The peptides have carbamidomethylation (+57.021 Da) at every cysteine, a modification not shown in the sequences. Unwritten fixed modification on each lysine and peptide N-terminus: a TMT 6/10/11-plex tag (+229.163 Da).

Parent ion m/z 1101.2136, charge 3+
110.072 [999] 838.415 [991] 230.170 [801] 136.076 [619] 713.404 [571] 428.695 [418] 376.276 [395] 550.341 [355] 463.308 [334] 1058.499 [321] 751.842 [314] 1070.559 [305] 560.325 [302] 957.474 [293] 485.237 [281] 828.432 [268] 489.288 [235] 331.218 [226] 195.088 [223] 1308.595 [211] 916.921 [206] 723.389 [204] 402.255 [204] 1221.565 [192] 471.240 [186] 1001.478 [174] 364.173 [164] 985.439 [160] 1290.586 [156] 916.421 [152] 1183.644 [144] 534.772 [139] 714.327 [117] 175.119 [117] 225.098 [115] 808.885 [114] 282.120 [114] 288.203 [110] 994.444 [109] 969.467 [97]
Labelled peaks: 110.072 Imm-H; 136.076 Imm-Y; 195.088 internal HG; 225.098 internal SH; 230.170 intact tag; 282.120 internal SHG; 331.218 b1; 376.276 y1; 402.255 b2; 463.308 y2; 489.288 b3; 550.341 y3; 560.325 b4; 713.404 y4; 714.327 b11-18^2+; 723.389 b5; 751.842 b12^2+; 828.432 y5; 838.415 b6; 916.421 b15^2+; 916.921 b15^2+ iso1; 957.474 y6; 994.444 b17-18^2+; 1001.478 b7; 1058.499 b8; 1070.559 y7; 1183.644 y8; 1221.565 b9; 1290.586 b10-18; 1308.595 b10
Ranked matches:
- TASAYDYGYSHGLTDSSLLLEDYSSK: very strong
Chemical formula: C141[13C]8H223N31[15N]2O51; Matched intensity: 84%; Backbone bonds with an ion: 20 of 25; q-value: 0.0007; Protein match: Myomesin-1 (Myom1, Q62234); Precursor neutral mass: 3300.619 Da; Residues the ladder does not order: H11-G12, L13-D15, S16-L18

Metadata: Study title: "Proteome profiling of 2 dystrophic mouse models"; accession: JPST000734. Taxonomy: Mus musculus. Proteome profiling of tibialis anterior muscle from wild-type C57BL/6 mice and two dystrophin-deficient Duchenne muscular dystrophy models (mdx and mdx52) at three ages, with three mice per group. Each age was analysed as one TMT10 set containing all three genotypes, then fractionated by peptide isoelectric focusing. Recorded for this sample: strain: C57BL/6 background; material: tibialis anterior muscle; health: mixed: healthy and Duchenne muscular dystrophy models; time: 16 weeks of age; multiplexed genotypes: wild type, mdx, mdx52 (3 mice each); fraction: IEF fraction 30. The peptides result from digestion with trypsin. These are HCD spectra acquired on Q Exactive.